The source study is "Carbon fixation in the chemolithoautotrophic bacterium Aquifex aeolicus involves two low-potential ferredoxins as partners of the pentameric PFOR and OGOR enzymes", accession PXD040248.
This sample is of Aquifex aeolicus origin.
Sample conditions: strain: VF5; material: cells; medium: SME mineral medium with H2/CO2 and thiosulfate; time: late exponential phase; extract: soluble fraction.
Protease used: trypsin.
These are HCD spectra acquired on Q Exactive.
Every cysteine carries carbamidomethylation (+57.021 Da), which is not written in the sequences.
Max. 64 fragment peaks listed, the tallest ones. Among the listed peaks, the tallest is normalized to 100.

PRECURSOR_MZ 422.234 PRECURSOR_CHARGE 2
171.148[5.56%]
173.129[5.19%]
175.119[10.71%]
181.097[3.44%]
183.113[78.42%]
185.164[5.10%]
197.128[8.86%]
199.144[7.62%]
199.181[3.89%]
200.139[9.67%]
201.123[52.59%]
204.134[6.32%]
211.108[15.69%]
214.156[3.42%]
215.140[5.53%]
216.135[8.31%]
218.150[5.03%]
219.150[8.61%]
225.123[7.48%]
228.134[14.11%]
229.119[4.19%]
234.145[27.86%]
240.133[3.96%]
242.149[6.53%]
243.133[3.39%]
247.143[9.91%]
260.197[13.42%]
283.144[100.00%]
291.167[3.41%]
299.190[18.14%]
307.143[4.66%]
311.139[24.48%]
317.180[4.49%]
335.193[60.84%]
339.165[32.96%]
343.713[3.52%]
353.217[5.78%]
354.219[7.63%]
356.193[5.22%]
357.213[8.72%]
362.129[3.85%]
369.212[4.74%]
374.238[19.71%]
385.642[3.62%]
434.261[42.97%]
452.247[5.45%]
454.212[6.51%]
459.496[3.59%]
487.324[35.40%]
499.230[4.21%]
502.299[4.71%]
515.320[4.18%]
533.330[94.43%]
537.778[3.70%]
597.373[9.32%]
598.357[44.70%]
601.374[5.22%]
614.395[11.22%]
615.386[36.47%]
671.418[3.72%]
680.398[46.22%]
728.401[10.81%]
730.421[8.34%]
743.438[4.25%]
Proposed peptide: YFVVTSK (near certain, 99%)
Formula: C41H62N8O11; Cleavages seen: 5 of 6; Source protein: Uncharacterized protein aq_1776 (aq_1776, O67652)
Peak assignments:
283.144  a2+
533.330  y5+
183.113  internal VT-H2O
335.193  y3+
201.123  internal VT
680.398  y6+
434.261  y4+
234.145  y2+
311.139  b2+
247.143  internal FV
219.150  internal FV-CO
216.135  y2-H2O+
199.144  internal VV
171.148  internal VV-CO
173.129  internal VT-CO
317.180  y3-H2O+
515.320  y5-H2O+